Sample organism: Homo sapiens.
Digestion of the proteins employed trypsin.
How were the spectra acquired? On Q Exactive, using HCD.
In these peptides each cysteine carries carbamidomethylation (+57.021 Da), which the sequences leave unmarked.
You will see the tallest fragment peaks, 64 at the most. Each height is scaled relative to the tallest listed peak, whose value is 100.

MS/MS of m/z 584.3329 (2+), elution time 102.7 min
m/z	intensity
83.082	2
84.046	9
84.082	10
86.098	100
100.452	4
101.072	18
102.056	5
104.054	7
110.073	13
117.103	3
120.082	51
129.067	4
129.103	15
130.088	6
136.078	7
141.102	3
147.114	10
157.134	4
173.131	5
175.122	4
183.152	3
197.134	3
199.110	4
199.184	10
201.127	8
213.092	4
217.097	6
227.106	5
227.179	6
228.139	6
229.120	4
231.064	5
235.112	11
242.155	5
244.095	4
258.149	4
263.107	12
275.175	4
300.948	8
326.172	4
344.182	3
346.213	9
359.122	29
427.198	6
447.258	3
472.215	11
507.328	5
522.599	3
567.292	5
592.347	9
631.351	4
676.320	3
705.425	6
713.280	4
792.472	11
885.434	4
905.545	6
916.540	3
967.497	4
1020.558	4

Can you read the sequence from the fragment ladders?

Since the precursor at m/z 584.3329 has charge 2+, its neutral mass is 1166.651 Da.

The y-ion series, read from the C-terminus, with a start of 19.018 (water plus a proton):
y1 147.114: +128.096 = K
y2 275.175: +128.061 = Q
y3 346.213: +71.038 = A
y5 592.347: +246.134 = a mass that would fit F + V
y6 705.425: +113.078 = L/I
y7 792.472: +87.047 = S
y8 905.545: +113.073 = L/I
y9 1020.558: +115.013 = D
End of the y ladder to MH+: 147.10 = F

That gives FDLSL<246.134>AQK; these steps do not settle the rest. Mass does not tell L from I, so L stands for either.

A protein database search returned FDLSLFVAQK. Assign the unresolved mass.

246.134 Da is FV, whose residues add up to 246.137.
Whole peptide: calculated 1166.634 Da, measured 1166.651.

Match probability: 0.99
Peak assignments: immonium L/I = 86.10; immonium F = 120.08; immonium Q = 101.07; y1-H2O = 129.10; b2 = 263.11; a2 = 235.11; y7 = 792.47; immonium K-NH3 = 84.08; y1 = 147.11; immonium Q-NH3 = 84.05; y3 = 346.21; y5 = 592.35; y8 = 905.55; y6 = 705.43; y1-NH3 = 130.09; y9 = 1020.56; int(DL) = 229.12; y2 = 275.18; y2-NH3 = 258.15